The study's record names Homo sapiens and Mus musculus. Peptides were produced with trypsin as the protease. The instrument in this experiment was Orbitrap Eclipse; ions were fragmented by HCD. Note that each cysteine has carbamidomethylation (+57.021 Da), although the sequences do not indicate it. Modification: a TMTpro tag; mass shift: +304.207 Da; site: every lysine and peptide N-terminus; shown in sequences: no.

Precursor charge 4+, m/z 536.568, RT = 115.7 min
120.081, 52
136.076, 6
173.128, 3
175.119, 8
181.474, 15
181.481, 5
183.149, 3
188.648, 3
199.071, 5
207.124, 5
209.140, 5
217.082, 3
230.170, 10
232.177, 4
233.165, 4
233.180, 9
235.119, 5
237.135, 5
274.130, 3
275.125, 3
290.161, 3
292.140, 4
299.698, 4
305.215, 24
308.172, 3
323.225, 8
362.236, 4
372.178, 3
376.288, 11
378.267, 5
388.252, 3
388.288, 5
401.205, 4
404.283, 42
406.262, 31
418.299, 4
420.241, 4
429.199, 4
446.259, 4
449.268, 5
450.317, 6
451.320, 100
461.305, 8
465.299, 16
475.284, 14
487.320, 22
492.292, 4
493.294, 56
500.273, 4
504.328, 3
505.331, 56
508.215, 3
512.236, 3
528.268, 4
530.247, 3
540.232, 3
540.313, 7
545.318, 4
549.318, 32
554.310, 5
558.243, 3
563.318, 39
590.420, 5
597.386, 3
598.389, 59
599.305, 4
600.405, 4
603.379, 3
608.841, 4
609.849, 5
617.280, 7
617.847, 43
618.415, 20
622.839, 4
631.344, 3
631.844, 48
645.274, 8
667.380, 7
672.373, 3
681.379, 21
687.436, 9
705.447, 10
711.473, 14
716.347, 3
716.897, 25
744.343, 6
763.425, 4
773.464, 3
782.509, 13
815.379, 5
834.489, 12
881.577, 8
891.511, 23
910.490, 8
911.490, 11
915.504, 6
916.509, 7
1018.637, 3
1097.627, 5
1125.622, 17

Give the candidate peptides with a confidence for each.
VTLSEGPHHVALFK
Posterior probability: 99%
Other candidates: none

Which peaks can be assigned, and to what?
y1 451.320 | y2 598.389 | y2^2 299.698 | y3 711.473 | y4 782.509 | y5 881.577 | y6 1018.637 | y11^2 763.425 | b1 404.283 | b2 505.331 | b3 618.415 | b4 705.447 | b5 834.489 | b6 891.511 | b8 1125.622 | b8^2 563.318 | b9^2 631.844 | b10^2 681.379 | b11^2 716.897 | b2-H2O 487.320 | b3-H2O 600.405 | b4-H2O 687.436 | b8-H2O^2 554.310 | b9-H2O^2 622.839 | b10-H2O^2 672.373 | a1 376.288 | a3 590.420 | a8 1097.627 | internal-SE-H2O 199.071 | internal-PH-CO 207.124 | internal-HV-CO 209.140 | internal-SE 217.082 | internal-PH 235.119 | internal-HV 237.135 | internal-HH 275.125 | internal-GPH 292.140 | internal-HVA 308.172 | internal-PHH 372.178 | internal-GPHH 429.199 | Imm-F 120.081 | intact tag 305.215